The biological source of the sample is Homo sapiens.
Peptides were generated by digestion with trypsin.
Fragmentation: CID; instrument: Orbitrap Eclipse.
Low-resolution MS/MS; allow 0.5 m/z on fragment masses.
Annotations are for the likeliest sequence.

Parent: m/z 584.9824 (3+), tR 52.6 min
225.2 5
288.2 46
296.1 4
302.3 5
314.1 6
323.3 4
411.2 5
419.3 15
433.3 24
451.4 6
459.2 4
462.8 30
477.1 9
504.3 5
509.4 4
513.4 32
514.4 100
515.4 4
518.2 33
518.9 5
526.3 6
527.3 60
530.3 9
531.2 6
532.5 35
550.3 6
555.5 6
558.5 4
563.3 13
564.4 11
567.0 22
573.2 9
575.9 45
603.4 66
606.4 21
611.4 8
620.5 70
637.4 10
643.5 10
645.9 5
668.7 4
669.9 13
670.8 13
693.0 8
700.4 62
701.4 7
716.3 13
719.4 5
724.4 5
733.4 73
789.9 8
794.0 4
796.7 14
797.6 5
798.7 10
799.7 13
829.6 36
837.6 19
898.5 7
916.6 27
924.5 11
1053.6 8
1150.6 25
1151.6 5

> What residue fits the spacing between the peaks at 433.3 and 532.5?
Peak-to-peak difference 99.2; matches valine (V), residue mass 99.1.

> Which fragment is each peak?
m/z 288.2: y2
m/z 514.4: y4
m/z 837.6: y6
m/z 419.3: y6++
m/z 924.5: y7
m/z 462.8: y7++
m/z 1150.6: y9
m/z 575.9: y9++
m/z 433.3: b1
m/z 532.5: b2
m/z 603.4: b3
m/z 829.6: b5
m/z 916.6: b6
m/z 620.5: b8++
m/z 733.4: b10++
m/z 789.9: b11++
m/z 567.0: y9-H2O++
m/z 898.5: b6-H2O
m/z 527.3: y8++ or b7++
m/z 700.4: y5 or b4
m/z 1053.6: y8 or b7
m/z 1151.6: y9 isotope

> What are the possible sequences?
[TMTpro]-QVAPESHWPELR
Estimated probability: 99%
Could also be: n/a

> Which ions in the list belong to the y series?
y2, y4, y6, y7 and y9.

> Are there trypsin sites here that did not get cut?
The peptide contains none.

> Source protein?
Diphosphomevalonate decarboxylase (MVD, P53602), residues 185 to 196.

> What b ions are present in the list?
b1, b2, b3, b5, b6, b8, b10 and b11.